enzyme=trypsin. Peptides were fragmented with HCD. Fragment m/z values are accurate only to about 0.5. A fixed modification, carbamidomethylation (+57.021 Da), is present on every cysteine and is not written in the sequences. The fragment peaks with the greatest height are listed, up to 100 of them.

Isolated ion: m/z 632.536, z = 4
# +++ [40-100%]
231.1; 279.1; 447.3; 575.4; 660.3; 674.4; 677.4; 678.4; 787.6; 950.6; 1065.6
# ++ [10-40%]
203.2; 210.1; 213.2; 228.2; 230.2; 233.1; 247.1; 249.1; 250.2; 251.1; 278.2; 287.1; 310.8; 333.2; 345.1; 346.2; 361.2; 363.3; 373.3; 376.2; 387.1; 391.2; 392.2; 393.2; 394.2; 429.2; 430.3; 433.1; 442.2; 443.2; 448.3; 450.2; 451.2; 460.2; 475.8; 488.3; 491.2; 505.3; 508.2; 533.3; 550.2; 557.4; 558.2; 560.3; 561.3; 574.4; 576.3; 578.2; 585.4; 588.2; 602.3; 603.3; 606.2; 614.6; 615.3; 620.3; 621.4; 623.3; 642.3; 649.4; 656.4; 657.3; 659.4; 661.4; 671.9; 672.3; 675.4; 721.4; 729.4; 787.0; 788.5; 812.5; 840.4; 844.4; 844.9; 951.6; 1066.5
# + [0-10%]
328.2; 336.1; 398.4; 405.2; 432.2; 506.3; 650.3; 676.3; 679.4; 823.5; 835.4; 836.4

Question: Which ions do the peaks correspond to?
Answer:
m/z 333.2: y3 +GEK
m/z 447.3: y4 +N
m/z 575.4: y5 +K
m/z 674.4: y6 +V
m/z 787.6: y7 +I
m/z 950.6: y8 +Y
m/z 1065.6: y9 +D
m/z 671.9: y11²⁺ +NY
m/z 729.4: y12²⁺ +D
m/z 787.0: y13²⁺ +D
m/z 844.4: y14²⁺ +D
m/z 228.2: b2 +KV
m/z 391.2: b3 +Y
m/z 505.3: b4 +N
m/z 620.3: b5 +D
m/z 310.8: b5²⁺
m/z 677.4: b6 +G
m/z 840.4: b7 +Y
m/z 429.2: y4-H2O
m/z 656.4: y6-H2O
m/z 657.3: y6-NH3
m/z 373.3: b3-H2O
m/z 488.3: b4-NH3
m/z 659.4: b6-H2O
m/z 660.3: b6-NH3
m/z 363.3: a3
m/z 448.3: y4 M+1
m/z 506.3: b4 M+1
m/z 576.3: y5 M+1
m/z 621.4: b5 M+1
m/z 661.4: b6-NH3 M+1
m/z 675.4: y6 M+1
m/z 678.4: b6 M+1
m/z 788.5: y7 M+1
m/z 951.6: y8 M+1
m/z 1066.5: y9 M+1

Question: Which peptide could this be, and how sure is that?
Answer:
#1 KVYNDGYDDDNYDYIVKNGEK | 99%